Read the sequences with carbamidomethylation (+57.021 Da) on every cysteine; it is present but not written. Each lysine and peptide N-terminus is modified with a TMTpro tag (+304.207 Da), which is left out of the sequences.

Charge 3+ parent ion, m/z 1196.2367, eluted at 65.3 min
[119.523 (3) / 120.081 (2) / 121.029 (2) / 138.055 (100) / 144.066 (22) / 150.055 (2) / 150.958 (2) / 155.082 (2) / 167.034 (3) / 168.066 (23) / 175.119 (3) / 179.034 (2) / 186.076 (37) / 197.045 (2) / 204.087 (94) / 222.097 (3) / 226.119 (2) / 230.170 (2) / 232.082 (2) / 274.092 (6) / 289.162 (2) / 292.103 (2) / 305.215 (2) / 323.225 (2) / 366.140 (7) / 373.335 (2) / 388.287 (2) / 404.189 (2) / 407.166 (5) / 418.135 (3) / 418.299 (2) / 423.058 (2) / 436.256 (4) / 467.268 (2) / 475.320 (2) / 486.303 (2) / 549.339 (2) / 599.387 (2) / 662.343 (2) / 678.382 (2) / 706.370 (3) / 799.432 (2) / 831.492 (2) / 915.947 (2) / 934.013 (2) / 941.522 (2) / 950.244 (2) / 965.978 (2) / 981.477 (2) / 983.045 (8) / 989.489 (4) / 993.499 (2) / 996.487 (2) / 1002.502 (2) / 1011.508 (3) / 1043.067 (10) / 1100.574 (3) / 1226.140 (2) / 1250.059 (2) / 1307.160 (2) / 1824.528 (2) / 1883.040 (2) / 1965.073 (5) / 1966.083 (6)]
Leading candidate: MIENGSLSFLPTLR with an N-glycan of about 1705 Da, composition not settled
How sure: very likely, 90%
Could also be: none
Peak assignments: 175.119 y1; 486.303 y4; 599.387 y5; 436.256 b1; 549.339 b2; 678.382 b3; 138.055 HexNAc fragment oxonium; 144.066 HexNAc fragment oxonium; 168.066 HexNAc-2H2O oxonium; 186.076 HexNAc-H2O oxonium; 204.087 HexNAc oxonium; 366.140 HexHexNAc oxonium; 941.522 Y0(2+); 1043.067 Y1(2+); 120.081 imm. F; 305.215 intact tag

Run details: Biological source: Homo sapiens. Recorded for this sample: material: aortic valve leaflet; extract: guanidine HCl extract, glycopeptide enriched (HILIC-Z); multiplexed groups: control valve, noncalcified and calcified regions of diseased valve, pooled reference. The digest was prepared with trypsin. Fragmentation was carried out by HCD, with Orbitrap Ascend as the instrument.